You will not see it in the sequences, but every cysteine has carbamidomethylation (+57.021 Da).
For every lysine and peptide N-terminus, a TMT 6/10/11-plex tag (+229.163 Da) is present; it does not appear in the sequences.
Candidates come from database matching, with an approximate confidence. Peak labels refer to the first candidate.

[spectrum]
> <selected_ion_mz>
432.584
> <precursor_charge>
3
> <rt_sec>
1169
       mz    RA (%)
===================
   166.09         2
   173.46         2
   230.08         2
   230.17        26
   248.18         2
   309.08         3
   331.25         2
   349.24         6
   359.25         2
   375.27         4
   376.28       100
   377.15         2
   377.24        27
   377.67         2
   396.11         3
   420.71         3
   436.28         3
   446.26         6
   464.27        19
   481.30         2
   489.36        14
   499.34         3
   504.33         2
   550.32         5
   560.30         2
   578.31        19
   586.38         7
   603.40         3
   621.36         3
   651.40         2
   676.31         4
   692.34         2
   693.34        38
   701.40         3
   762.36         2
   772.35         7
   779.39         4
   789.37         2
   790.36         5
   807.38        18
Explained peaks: y1 at 376.28; y2 at 489.36; y3 at 603.40; b1 at 377.24; b2 at 464.27; b3 at 578.31; b4 at 693.34; b5 at 807.38; y1-17 at 359.25; y3-17 at 586.38; y4-17 at 701.40; b2-18 at 446.26; b3-18 at 560.30; b4-17 at 676.31; b5-18 at 789.37; b5-17 at 790.36; a1 at 349.24; a2 at 436.28; a3 at 550.32; a5 at 779.39; int. ND at 230.08; whole tag at 230.17
Matches: {"FSNDNIK": "confident, 99%"}
Mods: only the fixed ones | Chemical formula: C52[13C]8H96N12[15N]2O17 | Cleavages seen: 6 of 6 | Taxon: Homo sapiens

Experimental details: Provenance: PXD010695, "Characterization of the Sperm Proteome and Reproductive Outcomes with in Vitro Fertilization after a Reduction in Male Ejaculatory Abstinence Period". organism=Homo sapiens. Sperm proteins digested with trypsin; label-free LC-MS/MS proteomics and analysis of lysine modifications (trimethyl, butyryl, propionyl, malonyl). The sample: material: sperm from semen; clinical group: normal. The digesting enzyme was trypsin. Fragmentation by HCD; spectra measured on Orbitrap Fusion.